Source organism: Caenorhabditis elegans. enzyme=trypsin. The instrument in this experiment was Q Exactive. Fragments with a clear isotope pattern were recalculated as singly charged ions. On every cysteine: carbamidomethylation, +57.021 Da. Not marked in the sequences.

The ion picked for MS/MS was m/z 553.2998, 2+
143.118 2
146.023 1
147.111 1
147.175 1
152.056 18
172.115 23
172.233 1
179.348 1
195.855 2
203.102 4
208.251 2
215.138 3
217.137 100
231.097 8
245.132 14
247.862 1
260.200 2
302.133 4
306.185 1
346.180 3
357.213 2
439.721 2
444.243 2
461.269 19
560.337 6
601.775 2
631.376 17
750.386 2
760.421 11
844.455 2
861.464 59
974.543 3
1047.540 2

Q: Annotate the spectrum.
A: 147.111 (y1), 203.102 (int. TE-CO), 215.138 (int. IT), 217.137 (a2), 231.097 (int. TE), 245.132 (b2), 260.200 (y2), 302.133 (int. TEA), 346.180 (b3), 357.213 (y3-NH3), 444.243 (y4-NH3), 461.269 (y4), 560.337 (y5), 631.376 (y6), 760.421 (y7), 844.455 (y8-NH3), 861.464 (y8), 974.543 (y9)

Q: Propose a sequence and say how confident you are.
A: MITEAVSNLK
How sure: firm, 99%
Close rivals: none close

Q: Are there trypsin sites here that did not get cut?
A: The peptide contains none.

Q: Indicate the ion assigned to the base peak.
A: m/z 217.137 is identified as a2, representing the first 2 residues (MI), charge 1+, minus CO.